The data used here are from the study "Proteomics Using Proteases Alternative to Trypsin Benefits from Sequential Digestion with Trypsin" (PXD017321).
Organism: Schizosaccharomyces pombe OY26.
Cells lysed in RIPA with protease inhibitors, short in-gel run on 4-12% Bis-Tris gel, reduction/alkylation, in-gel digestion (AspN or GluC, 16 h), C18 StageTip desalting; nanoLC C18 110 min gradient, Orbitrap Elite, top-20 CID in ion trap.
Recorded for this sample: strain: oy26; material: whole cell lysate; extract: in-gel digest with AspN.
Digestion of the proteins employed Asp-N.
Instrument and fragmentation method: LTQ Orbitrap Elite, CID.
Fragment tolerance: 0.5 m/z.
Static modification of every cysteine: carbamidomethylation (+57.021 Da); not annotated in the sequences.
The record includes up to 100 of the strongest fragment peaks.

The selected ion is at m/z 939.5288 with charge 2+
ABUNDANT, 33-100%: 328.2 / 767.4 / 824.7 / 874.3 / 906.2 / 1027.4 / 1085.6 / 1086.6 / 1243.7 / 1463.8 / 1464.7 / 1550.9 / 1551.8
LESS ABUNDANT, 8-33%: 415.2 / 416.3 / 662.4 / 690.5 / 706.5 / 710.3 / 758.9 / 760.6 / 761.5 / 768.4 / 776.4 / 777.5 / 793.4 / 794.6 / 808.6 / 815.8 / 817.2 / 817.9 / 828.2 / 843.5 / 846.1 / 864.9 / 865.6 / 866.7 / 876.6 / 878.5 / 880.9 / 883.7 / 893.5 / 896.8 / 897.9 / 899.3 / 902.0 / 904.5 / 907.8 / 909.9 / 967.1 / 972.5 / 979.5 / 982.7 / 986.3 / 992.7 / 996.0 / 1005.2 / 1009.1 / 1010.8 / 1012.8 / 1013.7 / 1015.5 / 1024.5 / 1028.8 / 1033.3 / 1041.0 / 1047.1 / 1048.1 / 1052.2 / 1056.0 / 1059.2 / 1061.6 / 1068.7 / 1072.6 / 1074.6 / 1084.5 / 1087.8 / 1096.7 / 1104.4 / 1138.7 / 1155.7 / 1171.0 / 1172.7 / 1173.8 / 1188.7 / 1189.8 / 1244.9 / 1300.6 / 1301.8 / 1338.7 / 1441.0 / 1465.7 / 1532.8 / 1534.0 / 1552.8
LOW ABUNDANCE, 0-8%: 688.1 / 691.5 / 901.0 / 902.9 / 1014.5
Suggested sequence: VIILNHPGQISAGYSPVL
Reliability: 99%
Not ruled out: none
Theoretical neutral mass: 1877.0411 Da
Precursor mass error: +1.0 ppm
Bonds covered: 9 of 17
Termini: one end was not made by the enzyme
Explained peaks:
y3 328.2
y4 415.2
y4 iso1 416.3
a6 662.4
b6 690.5
y8 793.4
y8 iso1 794.6
b16^2 or y16-H2O^2 824.7
b17^2 874.3
b9 972.5
b10 1085.6
b11 1172.7
y12 1188.7
b12 1243.7
b12 iso1 1244.9
b14 1463.8
b15-H2O 1532.8
b15 1550.9
b15 iso1 1551.8
y15 1552.8